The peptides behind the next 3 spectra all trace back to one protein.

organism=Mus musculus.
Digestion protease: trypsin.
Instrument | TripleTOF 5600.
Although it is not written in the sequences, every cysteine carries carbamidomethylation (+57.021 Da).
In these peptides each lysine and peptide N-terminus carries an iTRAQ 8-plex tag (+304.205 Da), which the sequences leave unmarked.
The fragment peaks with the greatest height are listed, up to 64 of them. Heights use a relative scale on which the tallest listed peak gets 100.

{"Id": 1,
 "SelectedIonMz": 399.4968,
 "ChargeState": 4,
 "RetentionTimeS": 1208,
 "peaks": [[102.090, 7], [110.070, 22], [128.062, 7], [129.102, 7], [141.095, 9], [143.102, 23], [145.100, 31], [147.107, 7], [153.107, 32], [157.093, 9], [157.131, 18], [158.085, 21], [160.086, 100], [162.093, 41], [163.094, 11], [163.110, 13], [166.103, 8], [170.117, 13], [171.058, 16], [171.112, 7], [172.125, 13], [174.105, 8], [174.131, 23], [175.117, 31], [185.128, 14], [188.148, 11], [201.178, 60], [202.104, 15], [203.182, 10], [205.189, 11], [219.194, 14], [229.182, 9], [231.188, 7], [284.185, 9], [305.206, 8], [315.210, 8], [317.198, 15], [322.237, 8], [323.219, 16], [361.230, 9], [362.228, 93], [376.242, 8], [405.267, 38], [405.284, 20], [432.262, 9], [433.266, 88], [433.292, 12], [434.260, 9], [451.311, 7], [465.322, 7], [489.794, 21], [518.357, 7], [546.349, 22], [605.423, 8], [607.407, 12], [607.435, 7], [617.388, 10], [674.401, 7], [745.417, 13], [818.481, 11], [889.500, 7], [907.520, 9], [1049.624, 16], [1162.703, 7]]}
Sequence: GALALEEKR
Match probability: 0.99
Fragment ions:
mz,ion
175.117,y1
607.407,y2
489.794,y5 2+
1049.624,y6
1162.703,y7
362.228,b1
433.266,b2
546.349,b3
617.388,b4
405.267,a2
518.357,a3

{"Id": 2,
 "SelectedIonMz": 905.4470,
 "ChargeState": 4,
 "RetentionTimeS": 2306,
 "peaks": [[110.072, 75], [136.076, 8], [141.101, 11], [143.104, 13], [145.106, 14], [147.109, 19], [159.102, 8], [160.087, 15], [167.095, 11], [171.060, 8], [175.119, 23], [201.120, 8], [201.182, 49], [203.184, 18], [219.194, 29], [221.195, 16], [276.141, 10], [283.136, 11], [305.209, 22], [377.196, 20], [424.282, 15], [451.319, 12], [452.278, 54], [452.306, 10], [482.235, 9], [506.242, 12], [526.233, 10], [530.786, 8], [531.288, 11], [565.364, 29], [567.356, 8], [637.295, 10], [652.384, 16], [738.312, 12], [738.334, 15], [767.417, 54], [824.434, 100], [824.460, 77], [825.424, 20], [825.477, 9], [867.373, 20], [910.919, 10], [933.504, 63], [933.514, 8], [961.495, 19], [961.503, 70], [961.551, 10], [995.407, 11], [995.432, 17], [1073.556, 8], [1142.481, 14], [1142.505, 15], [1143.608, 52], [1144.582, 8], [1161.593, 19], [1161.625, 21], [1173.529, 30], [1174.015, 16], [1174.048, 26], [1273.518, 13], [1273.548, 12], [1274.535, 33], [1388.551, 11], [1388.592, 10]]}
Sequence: FLSNGHVTIPGQQDKDMFQETMEAMR
Match probability: 0.99
Fragment ions:
mz,ion
175.119,y1
377.196,y3
506.242,y4
738.334,y6
867.373,y7
995.432,y8
1142.505,y9
1273.548,y10
1388.551,y11
910.919,y12 2+
1173.529,y17 2+
452.278,b1
565.364,b2
1143.608,b8-NH3
424.282,a1
110.072,H immonium

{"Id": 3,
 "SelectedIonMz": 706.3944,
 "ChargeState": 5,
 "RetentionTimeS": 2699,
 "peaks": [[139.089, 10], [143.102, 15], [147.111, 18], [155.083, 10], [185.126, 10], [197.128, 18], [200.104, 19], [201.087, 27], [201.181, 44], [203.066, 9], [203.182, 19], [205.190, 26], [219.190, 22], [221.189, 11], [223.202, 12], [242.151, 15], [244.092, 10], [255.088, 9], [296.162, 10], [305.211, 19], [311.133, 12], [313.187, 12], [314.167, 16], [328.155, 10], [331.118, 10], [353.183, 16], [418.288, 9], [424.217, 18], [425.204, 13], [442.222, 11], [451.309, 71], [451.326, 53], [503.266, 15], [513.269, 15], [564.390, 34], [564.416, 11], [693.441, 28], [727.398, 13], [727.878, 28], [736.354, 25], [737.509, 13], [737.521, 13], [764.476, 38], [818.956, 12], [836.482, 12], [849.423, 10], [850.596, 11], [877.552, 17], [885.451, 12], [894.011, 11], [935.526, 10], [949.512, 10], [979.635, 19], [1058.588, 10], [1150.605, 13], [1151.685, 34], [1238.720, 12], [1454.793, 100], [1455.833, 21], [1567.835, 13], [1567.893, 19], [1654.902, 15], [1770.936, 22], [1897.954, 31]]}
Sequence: KLEGDSTDLSDQIAELQAQIAELK
Match probability: 0.99
Fragment ions:
mz,ion
451.326,y1
693.441,y3
764.476,y4
877.552,y5
737.509,b1
850.596,b2
979.635,b3
1151.685,b5
1238.720,b6
1454.793,b8
1567.893,b9
1654.902,b10
949.512,b12 2+
818.956,b10-H2O 2+
313.187,QIA internal
305.211,cleaved tag

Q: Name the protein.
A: Myosin-9 (Myh9, Q8VDD5).